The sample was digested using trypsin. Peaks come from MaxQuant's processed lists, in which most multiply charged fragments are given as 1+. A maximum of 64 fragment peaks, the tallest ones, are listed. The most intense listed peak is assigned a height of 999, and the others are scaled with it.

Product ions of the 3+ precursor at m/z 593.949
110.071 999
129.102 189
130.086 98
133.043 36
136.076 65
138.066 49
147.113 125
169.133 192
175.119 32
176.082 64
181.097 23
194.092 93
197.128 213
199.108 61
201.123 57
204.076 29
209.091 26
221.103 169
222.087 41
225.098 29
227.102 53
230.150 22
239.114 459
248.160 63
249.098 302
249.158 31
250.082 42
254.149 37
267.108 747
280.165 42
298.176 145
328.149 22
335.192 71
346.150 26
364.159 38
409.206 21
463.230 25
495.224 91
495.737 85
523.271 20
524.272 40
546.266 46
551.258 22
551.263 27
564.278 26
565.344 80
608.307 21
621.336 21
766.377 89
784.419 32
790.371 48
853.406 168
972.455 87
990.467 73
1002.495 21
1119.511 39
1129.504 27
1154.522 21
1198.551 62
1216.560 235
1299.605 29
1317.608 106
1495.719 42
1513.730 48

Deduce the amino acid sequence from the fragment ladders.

The precursor has m/z 593.949 and charge 3+, which gives a neutral mass of 1778.825 Da.

y series | from C-terminus | start H2O + H+ (19.018):
y1 147.113: +128.095 = K
y2 248.160: +101.047 = T
y3 335.192: +87.032 = S
y4 495.224: +160.032 = C(+57.02)
y5 608.307: +113.083 = L/I
y7 766.377: +158.070 = possibly A + S, or G + T (order not shown)
y8 853.406: +87.029 = S
y9 990.467: +137.061 = H
y10 1119.511: +129.044 = E
y11 1216.560: +97.049 = P
y12 1317.608: +101.048 = T
y14 1513.730: +196.122 = possibly P + V (order not shown)
Final y -> MH+: 266.10 = possibly E + H (order not shown)

b ladder from the N-terminus, baseline proton = 1.007:
b2 267.108: +266.101 = possibly E + H (order not shown)
b3 364.159: +97.051 = P
b4 463.230: +99.071 = V
b5 564.278: +101.048 = T
b7 790.371: +226.093 = possibly E + P (order not shown)

What the steps support is {266.101}PVTPEHS{158.070}LC[Carbamidomethyl]STK; they leave the rest open. L = Leu or Ile.

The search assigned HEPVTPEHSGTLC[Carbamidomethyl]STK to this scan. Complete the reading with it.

266.101: HE, 266.102 by calculation
158.070: GT, 158.069 by calculation
Its calculated mass is 1778.826 Da, and the precursor gives 1778.825.

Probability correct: 99%
What each peak is:
- imm H, 110.07
- y1-H2O, 129.10
- y1-NH3, 130.09
- imm C(cam), 133.04
- y1, 147.11
- internal-PV-CO, 169.13
- internal-TP-H2O, 181.10
- internal-PV, 197.13
- internal-TP, 199.11
- internal-VT, 201.12
- internal-EP-H2O, 209.09
- internal-HS, 225.10
- internal-EP, 227.10
- y2-H2O, 230.15
- a2, 239.11
- y2, 248.16
- b2-H2O, 249.10
- b2, 267.11
- internal-PVT-H2O, 280.17
- internal-PVT, 298.18
- internal-TPE, 328.15
- y3, 335.19
- b3-H2O, 346.15
- b3, 364.16
- b4, 463.23
- y4, 495.22
- y9(2+), 495.74
- internal-PVTPE, 524.27
- b5-H2O, 546.27
- y10-H2O(2+), 551.26
- b5, 564.28
- y5, 608.31
- y7, 766.38
- b7, 790.37
- y8, 853.41
- y9-H2O, 972.46
- y9, 990.47
- y10, 1119.51
- b11-H2O, 1154.52
- y11-H2O, 1198.55
- y11, 1216.56
- y12-H2O, 1299.61
- y12, 1317.61
- y14-H2O, 1495.72
- y14, 1513.73